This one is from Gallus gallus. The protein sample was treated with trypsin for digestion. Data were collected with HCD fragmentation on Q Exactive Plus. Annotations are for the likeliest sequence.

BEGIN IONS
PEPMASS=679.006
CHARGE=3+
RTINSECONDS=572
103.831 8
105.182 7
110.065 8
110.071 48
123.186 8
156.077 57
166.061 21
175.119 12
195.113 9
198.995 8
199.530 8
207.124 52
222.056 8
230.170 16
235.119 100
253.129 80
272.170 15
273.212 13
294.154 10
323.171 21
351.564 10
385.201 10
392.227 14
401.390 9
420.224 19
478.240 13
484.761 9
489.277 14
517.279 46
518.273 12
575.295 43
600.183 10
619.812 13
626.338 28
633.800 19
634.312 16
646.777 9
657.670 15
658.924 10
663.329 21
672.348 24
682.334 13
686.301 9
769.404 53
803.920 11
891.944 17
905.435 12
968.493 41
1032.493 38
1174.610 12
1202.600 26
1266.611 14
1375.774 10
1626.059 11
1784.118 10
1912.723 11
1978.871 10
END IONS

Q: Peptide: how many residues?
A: The peptide has 17 residues.

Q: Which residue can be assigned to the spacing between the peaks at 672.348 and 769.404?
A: Subtraction gives 97.056, which matches the residue mass of proline (P) (97.053).

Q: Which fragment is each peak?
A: 156.08 y1, 253.13 y2, 478.24 y4, 575.30 y5, 672.35 y6, 769.40 y7, 385.20 y7²⁺, 663.33 b4, 1032.49 b8, 1266.61 b10, 633.80 b10²⁺, 682.33 b11²⁺, 891.94 b15²⁺, 235.12 y2-H2O, 968.49 b8-CH4SO, 657.67 p-CH4SO³⁺, 323.17 int. PPQ, 420.22 int. PPPQ, 517.28 int. PPPPQ, 110.07 imm. H, 230.17 cleaved tag

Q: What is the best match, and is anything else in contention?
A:
1. [+229.1629]-QTM[+15.9949]GPSGQPHPPPPQPH, 0.99

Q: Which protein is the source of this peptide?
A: SWAN ribonucleoprotein (Q6XD56), residues 393 to 409 (shared; other genes: 1).

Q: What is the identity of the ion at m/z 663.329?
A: m/z: 663.329 | Ion: b4 | Description: the first 4 residues (QTMG), charge 1+

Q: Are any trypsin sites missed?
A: There are none.

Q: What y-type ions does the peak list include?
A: y1, y2, y4, y5, y6 and y7.